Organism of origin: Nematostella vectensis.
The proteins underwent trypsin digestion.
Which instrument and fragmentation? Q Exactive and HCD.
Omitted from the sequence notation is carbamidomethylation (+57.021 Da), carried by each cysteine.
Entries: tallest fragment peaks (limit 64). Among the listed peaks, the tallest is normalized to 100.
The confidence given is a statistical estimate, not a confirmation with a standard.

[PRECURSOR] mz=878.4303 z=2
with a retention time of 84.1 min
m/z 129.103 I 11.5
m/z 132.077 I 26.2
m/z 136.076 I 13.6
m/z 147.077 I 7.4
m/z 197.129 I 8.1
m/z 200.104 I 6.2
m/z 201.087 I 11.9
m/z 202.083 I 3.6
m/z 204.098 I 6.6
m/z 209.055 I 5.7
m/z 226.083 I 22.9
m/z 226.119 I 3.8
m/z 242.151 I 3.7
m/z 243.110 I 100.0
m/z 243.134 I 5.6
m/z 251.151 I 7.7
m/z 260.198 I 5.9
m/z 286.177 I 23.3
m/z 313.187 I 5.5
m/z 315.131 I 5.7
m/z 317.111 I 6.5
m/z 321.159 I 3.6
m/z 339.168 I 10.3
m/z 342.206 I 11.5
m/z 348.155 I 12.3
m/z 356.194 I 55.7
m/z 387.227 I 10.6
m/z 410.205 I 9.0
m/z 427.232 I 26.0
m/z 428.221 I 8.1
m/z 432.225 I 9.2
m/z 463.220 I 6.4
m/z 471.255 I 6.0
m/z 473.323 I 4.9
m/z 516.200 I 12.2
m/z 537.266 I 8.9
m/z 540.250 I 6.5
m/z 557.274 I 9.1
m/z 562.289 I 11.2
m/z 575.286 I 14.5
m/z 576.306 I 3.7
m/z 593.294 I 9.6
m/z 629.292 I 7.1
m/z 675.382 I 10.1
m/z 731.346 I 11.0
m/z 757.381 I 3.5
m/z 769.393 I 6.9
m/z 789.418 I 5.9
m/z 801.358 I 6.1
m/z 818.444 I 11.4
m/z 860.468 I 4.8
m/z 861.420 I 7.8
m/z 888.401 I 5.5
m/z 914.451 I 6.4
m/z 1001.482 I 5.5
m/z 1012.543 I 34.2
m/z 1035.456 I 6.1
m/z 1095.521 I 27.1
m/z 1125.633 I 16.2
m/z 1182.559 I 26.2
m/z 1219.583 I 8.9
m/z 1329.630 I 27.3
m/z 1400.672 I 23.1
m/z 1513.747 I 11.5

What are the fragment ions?
243.110 (b2) | 356.194 (b3) | 1329.630 (y11) | 1095.521 (y9) | 1182.559 (y10) | 427.232 (b4) | 1400.672 (y12) | 226.083 (b2-NH3) | 136.076 (immonium Y) | 1513.747 (y13) | 731.346 (b13++) | 339.168 (b3-NH3) | 432.225 (y3) | 557.274 (b5-NH3) | 410.205 (b4-NH3) | 251.151 (HI internal) | 769.393 (y6) | 313.187 (QLA internal) | 242.151 (QL internal) | 757.381 (y13++)

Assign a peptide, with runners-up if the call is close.
NQLAFSPNDHTVHIY 99%

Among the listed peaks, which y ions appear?
y3, y6, y9, y10, y11, y12 and y13.

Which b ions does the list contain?
b2, b3, b4 and b13.